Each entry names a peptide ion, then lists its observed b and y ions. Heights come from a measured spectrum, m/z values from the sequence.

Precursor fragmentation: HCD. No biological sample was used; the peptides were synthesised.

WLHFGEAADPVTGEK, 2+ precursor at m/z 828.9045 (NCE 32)
147.1128   0.14 y1
276.1554   0.05 y2
300.1707   0.01 b2
333.1768   0.17 y3
434.2245   0.35 y4
437.2296   0.65 b3
514.2352   0.01 b9^2+
533.2930   0.02 y5
584.2980   0.10 b4
610.7933   0.01 y12^2+
630.3457   1.00 y6
641.3195   0.04 b5
679.3228   0.58 y13^2+
735.8648   0.05 y14^2+
745.3727   0.09 y7
755.8517   0.01 b14^2+
770.3621   0.05 b6
816.4098   0.08 y8
841.3992   0.06 b7
887.4469   0.11 y9
912.4363   0.03 b8
1016.4895   0.04 y10
1027.4633   0.19 b9
1073.5110   0.41 y11
1220.5793   0.31 y12
1223.5844   0.03 b11
1324.6321   0.01 b12
1357.6383   0.05 y13
1470.7223   0.01 y14
1510.6962   0.01 b14

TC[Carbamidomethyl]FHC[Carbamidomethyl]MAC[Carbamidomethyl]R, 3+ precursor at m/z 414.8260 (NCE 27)
175.1190   0.10 y1
262.0856   0.12 b2
335.1496   0.16 y2
349.1326   0.06 y5^2+
353.6254   0.03 b5^2+
406.1867   0.41 y3
409.1540   0.02 b3
417.6620   0.85 y6^2+
491.1962   0.51 y7^2+
537.2272   0.32 y4
546.2130   0.04 b4
571.2115   0.69 y8^2+
697.2579   1.00 y5
706.2436   0.03 b5
834.3168   0.24 y6

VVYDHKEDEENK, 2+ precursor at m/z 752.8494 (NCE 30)
147.1128   0.14 y1
199.1441   0.51 b2
261.1557   0.45 y2
362.2074   0.05 b3
390.1983   0.11 y3
477.2344   0.09 b4
514.7358   0.52 y8^2+
519.2409   0.21 y4
572.2493   0.22 y9^2+
614.2933   0.15 b5
634.2679   0.13 y5
653.7809   1.00 y10^2+
679.7966   0.11 b11^2+
703.3151   0.34 y11^2+
742.3882   0.15 b6
763.3104   0.27 y6
871.4308   0.03 b7
891.4054   0.27 y7
986.4578   0.22 b8
1028.4644   0.44 y8
1115.5004   0.12 b9
1143.4912   0.28 y9
1244.5430   0.27 b10
1306.5546   0.41 y10
1358.5859   0.11 b11

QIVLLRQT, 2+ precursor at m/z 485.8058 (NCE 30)
120.0655   0.16 y1
242.1499   0.17 b2
315.7003   0.06 y5^2+
341.2183   0.08 b3
365.2345   0.04 y6^2+
404.2252   0.27 y3
426.2767   0.03 b7^2+
517.3093   0.50 y4
630.3933   0.64 y5
729.4617   1.00 y6
842.5458   0.04 y7

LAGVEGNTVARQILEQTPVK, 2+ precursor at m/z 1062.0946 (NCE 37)
147.1128   0.40 y1
185.1284   0.15 b2
242.1499   0.35 b3
246.1812   0.21 y2
341.2183   0.08 b4
343.2340   1.00 y3
444.2816   0.23 y4
572.3402   0.06 y5
598.8228   0.06 b12^2+
701.3828   0.12 y6
814.4669   0.05 y7
827.4678   0.04 y15^2+
840.4574   0.03 b16^2+
1055.6095   0.03 y9
1068.5796   0.09 b11
1196.6382   0.11 b12
1282.7478   0.11 y11
1309.7223   0.14 b13
1381.8162   0.03 y12
1422.8064   0.12 b14
1551.8489   0.19 b15
1653.9282   0.06 y15
1679.9075   0.05 b16
1780.9552   0.07 b17
1782.9708   0.09 y16

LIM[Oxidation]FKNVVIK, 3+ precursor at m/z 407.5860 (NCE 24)
147.1128   0.12 y1
227.1754   0.09 b2
260.1969   0.07 y2
350.7394   0.01 y6^2+
359.2653   0.07 y3
374.2108   0.04 b3
424.2737   0.09 y7^2+
431.7464   0.02 b7^2+
458.3337   0.02 y4
481.2806   0.01 b8^2+
497.7914   0.93 y8^2+
554.3334   1.00 y9^2+
572.3766   0.07 y5
649.3742   0.01 b5
700.4716   0.03 y6
763.4171   0.02 b6
847.5400   0.06 y7
862.4855   0.03 b7
961.5540   0.04 b8

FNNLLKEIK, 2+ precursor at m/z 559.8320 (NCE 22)
147.1128   0.50 y1
260.1969   1.00 y2
262.1186   0.25 b2
486.2979   0.25 y8^2+
630.4185   0.25 y5
857.5455   0.50 y7
859.4672   0.75 b7
972.5513   0.25 b8

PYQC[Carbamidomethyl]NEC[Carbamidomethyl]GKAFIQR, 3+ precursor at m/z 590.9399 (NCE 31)
175.1190   0.19 y1
261.1234   0.38 b2
303.1775   0.16 y2
381.7347   0.04 y6^2+
389.1819   0.19 b3
410.2454   0.05 y7^2+
416.2616   0.20 y3
490.2607   0.20 y8^2+
549.2126   0.05 b4
554.7820   0.06 y9^2+
563.3300   0.43 y4
604.7448   0.05 b10^2+
611.8035   0.17 y10^2+
634.3671   0.74 y5
663.2555   0.04 b5
691.8188   0.85 y11^2+
755.8481   0.74 y12^2+
762.4621   0.10 y6
792.2981   0.07 b6
819.4835   0.28 y7
837.3798   1.00 y13^2+
952.3287   0.02 b7
979.5142   0.20 y8
1009.3502   0.02 b8
1108.5568   0.07 y9
1222.5997   0.09 y10
1382.6304   0.07 y11

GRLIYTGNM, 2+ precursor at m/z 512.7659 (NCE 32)
150.0583   0.72 y1
214.1299   0.10 b2
264.1013   0.25 y2
321.1227   0.06 y3
327.2139   0.12 b3
352.7081   0.06 b6^2+
381.2189   0.01 b7^2+
422.1704   0.04 y4
440.2980   0.76 b4
585.2337   0.03 y5
603.3613   0.93 b5
704.4090   0.47 b6
761.4304   0.82 b7
875.4734   1.00 b8

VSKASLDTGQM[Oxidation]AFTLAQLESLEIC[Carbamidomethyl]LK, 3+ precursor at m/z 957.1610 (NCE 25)
147.1128   0.09 y1
260.1969   0.09 y2
315.2027   0.04 b3
386.2398   0.06 b4
420.2275   0.37 y3
473.2718   0.04 b5
494.2589   0.03 b10^2+
533.3116   0.34 y4
567.7766   0.04 b11^2+
586.3559   0.06 b6
603.2952   0.08 b12^2+
616.8314   0.05 y10^2+
652.3500   0.03 y11^2+
662.3542   0.35 y5
676.8294   0.06 b13^2+
701.3828   0.15 b7
727.3532   0.24 b14^2+
775.4382   0.19 y6
783.8953   0.14 b15^2+
802.4305   0.07 b8
819.4138   0.13 b16^2+
862.4703   0.56 y7
883.4431   0.21 b17^2+
939.9851   0.16 b18^2+
987.5106   0.09 b10
991.5129   1.00 y8
1004.5064   0.06 b19^2+
1104.5969   0.68 y9
1169.0858   0.06 b22^2+
1205.5830   0.11 b12
1225.6278   0.04 b23^2+
1232.6555   0.53 y10
1303.6926   0.59 y11
1352.6515   0.10 b13
1416.7767   0.16 y12
1453.6991   0.10 b14
1517.8243   0.19 y13
1566.7832   0.06 b15
1637.8203   0.06 b16
1664.8928   0.04 y14

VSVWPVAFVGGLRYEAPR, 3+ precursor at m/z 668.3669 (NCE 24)
187.1077   0.03 b2
286.1761   0.02 b3
472.2514   0.10 y4
632.8435   0.02 y11^2+
668.3766   0.33 b6
717.8962   0.04 y13^2+
766.4226   1.00 y14^2+
859.4623   0.24 y15^2+
908.9965   0.06 y16^2+
952.5125   0.04 y17^2+